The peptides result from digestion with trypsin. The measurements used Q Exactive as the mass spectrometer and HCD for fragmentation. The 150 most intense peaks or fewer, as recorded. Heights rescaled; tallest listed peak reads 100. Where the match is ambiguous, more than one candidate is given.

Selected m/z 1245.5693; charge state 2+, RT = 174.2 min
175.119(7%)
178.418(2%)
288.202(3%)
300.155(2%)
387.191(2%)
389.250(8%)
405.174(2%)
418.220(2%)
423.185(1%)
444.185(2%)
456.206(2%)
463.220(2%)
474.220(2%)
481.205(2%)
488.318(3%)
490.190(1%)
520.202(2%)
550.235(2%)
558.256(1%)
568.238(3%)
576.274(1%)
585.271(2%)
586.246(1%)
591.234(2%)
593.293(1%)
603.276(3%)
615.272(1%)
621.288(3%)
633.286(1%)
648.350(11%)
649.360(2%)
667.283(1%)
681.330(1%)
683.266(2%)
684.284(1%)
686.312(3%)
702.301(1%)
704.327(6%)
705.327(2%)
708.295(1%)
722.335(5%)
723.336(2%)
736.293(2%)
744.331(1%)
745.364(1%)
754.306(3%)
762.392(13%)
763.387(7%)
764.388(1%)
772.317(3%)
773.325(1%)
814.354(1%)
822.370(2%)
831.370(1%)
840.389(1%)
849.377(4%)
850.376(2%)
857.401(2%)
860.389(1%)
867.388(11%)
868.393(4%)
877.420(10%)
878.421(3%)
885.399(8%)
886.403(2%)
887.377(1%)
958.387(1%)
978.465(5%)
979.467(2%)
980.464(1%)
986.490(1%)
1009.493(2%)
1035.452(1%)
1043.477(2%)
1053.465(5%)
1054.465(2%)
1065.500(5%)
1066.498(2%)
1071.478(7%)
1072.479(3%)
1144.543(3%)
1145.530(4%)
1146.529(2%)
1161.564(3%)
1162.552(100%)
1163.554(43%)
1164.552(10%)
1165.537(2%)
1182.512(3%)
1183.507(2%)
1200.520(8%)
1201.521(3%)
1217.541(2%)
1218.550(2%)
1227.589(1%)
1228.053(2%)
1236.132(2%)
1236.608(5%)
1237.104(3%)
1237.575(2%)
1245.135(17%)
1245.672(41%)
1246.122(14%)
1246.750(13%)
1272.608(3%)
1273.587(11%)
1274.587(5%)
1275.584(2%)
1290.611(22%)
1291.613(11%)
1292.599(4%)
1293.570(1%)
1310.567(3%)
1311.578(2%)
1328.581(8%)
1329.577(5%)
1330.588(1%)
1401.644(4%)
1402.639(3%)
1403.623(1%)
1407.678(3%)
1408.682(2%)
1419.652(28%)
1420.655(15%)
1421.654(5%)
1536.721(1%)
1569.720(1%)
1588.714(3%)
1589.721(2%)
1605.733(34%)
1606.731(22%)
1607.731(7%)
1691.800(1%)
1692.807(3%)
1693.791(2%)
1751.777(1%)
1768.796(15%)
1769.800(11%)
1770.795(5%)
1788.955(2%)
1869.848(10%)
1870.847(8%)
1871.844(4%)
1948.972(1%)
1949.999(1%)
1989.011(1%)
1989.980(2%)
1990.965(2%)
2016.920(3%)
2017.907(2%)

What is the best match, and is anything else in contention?
LADSSFTYWEQPSTN(+0.98)NC(+57.02)VTIR, high

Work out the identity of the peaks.
175.119 y1, 288.202 y2, 389.250 y3, 488.318 y4, 648.350 y5, 762.392 y6, 877.420 y7, 978.465 y8, 1065.500 y9, 1162.552 y10, 1290.611 y11, 1419.652 y12, 1605.733 y13, 1768.796 y14, 1869.848 y15, 2016.920 y16, 300.155 b3, 387.191 b4, 474.220 b5, 621.288 b6, 722.335 b7, 885.399 b8, 1071.478 b9, 1200.520 b10, 1328.581 b11, 745.364 y6-17, 860.389 y7-17, 1144.543 y10-18, 1145.530 y10-17, 1272.608 y11-18, 1273.587 y11-17, 1401.644 y12-18, 1588.714 y13-17, 1751.777 y14-17, 1043.477 y17-18^2, 456.206 b5-18, 603.276 b6-18, 704.327 b7-18, 867.388 b8-18, 1053.465 b9-18, 1182.512 b10-18, 1310.567 b11-18, 593.293 a6, 857.401 a8, 423.185 internal SSFT, 444.185 internal WEQ, 705.327 b7-18 iso1, 723.336 b7 iso1, 868.393 b8-18 iso1, 878.421 y7 iso1, 886.403 b8 iso1, 979.467 y8 iso1, 980.464 y8 iso2, 1054.465 b9-18 iso1, 1066.498 y9 iso1, 1072.479 b9 iso1, 1146.529 y10-17 iso1, 1163.554 y10 iso1, 1164.552 y10 iso2, 1183.507 b10-18 iso1, 1201.521 b10 iso1, 1274.587 y11-17 iso1, 1275.584 y11-17 iso2, 1291.613 y11 iso1, 1311.578 b11-18 iso1, 1329.577 b11 iso1, 1330.588 b11 iso2, 1402.639 y12-18 iso1, 1420.655 y12 iso1, 1421.654 y12 iso2, 1589.721 y13-17 iso1, 1606.731 y13 iso1, 1607.731 y13 iso2, 1769.800 y14 iso1, 1770.795 y14 iso2, 1870.847 y15 iso1, 1871.844 y15 iso2, 2017.907 y16 iso1